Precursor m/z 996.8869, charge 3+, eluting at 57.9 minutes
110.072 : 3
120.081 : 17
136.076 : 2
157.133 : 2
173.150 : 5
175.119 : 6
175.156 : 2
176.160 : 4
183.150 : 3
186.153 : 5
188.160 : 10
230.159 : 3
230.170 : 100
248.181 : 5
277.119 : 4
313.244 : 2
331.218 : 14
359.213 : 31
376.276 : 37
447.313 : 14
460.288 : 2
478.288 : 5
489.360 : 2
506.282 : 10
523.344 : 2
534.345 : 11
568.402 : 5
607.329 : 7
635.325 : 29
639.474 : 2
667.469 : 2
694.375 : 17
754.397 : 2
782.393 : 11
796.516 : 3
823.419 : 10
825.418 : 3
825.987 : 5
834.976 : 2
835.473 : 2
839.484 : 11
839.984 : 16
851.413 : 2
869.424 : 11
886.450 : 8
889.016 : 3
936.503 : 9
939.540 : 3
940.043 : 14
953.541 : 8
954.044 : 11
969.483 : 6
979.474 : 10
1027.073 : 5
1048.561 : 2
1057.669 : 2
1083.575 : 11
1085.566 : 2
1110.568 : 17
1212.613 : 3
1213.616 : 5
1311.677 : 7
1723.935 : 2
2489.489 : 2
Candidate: [+229.1629]-EFEFSQLPLK[+229.1629]VEFLEC[+57.0215]SAK[+229.1629] (prob. 99%)
PTMs: a TMT 6/10/11-plex tag on the N-terminus, a TMT 6/10/11-plex tag on K10, carbamidomethylation on C16 and a TMT 6/10/11-plex tag on K19; Formula: C130[13C]12H221N26[15N]3O38S; Mass error: +3.4 ppm; Explained intensity: 83%; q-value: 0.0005; Protein match: Signal recognition particle receptor subunit beta (Srprb, P47758); Position in protein: 229-247
Peak assignments: {"120.081": "imm(F)", "230.170": "whole tag", "277.119": "FE internal", "331.218": "a1", "359.213": "b1", "376.276": "y1", "447.313": "y2", "478.288": "a2", "506.282": "b2", "534.345": "y3", "568.402": "PLK[+229.1629] internal", "607.329": "a3", "635.325": "b3", "667.469": "PLK[+229.1629]V internal", "694.375": "y4", "754.397": "a4", "782.393": "b4", "796.516": "PLK[+229.1629]VE internal", "823.419": "y5", "834.976": "y10++", "835.473": "y10++ isotope", "839.484": "b10++", "839.984": "b10++ isotope", "851.413": "b5-H2O", "869.424": "b5", "889.016": "b11++", "936.503": "y6", "940.043": "y12++", "953.541": "b12++", "954.044": "b12++ isotope", "979.474": "b6-H2O", "1027.073": "b13++", "1083.575": "y7", "1110.568": "b7", "1212.613": "y8", "1311.677": "y9"}

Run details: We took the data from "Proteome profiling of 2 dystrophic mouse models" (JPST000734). Species: Mus musculus. Conditions of this sample: strain: C57BL/6 background; material: tibialis anterior muscle; health: mixed: healthy and Duchenne muscular dystrophy models; time: 80 weeks of age; multiplexed genotypes: wild type, mdx, mdx52 (3 mice each); fraction: IEF fraction 48. Proteins were cut into peptides with trypsin. Instrument: Q Exactive; fragmentation: HCD.